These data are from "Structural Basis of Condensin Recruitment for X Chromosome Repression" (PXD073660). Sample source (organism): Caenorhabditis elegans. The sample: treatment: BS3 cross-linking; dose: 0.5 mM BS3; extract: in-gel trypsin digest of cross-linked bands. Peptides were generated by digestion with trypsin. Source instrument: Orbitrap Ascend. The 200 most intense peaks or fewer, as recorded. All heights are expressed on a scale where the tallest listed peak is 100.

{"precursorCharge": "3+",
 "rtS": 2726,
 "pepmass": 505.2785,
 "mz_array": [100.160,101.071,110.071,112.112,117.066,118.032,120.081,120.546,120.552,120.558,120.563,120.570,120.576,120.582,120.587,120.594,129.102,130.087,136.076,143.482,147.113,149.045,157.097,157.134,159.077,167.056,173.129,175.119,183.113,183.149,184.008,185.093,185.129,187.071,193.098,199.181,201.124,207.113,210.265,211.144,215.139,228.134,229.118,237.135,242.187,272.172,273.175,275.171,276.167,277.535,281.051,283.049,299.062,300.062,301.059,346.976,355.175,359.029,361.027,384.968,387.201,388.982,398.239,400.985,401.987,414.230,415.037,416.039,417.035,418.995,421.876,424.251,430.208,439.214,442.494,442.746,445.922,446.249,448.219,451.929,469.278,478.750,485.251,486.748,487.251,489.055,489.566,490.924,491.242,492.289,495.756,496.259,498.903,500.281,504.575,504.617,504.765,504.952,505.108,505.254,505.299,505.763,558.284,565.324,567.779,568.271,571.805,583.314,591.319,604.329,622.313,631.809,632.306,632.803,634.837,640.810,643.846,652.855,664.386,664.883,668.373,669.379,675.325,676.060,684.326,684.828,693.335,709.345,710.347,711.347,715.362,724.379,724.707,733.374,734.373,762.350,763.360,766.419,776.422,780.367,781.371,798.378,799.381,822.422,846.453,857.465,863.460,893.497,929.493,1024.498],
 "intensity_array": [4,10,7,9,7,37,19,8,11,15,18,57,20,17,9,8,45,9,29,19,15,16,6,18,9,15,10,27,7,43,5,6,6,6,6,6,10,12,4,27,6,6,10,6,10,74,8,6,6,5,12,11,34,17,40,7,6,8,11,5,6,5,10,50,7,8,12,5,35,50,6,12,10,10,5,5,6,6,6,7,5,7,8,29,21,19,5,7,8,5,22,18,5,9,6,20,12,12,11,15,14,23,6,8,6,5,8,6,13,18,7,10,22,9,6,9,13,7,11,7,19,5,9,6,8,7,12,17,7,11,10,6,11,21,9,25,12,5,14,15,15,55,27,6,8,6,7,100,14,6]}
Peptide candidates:
  [+57.0215]-VLQAQALELTDAGK - 0.40
  another sequence or form - 0.60
Ion assignments: 101.071 -> immonium Q | 129.102 -> a1 | 130.087 -> y1-NH3 | 147.113 -> y1 | 157.097 -> b1 | 242.187 -> a2 | 275.171 -> y3 | 398.239 -> b3 | 469.278 -> b4 | 491.242 -> y5 | 604.329 -> y6 | 668.373 -> b6 | 669.379 -> b6+i | 715.362 -> y7-H2O | 733.374 -> y7 | 734.373 -> y7+i | 846.453 -> y8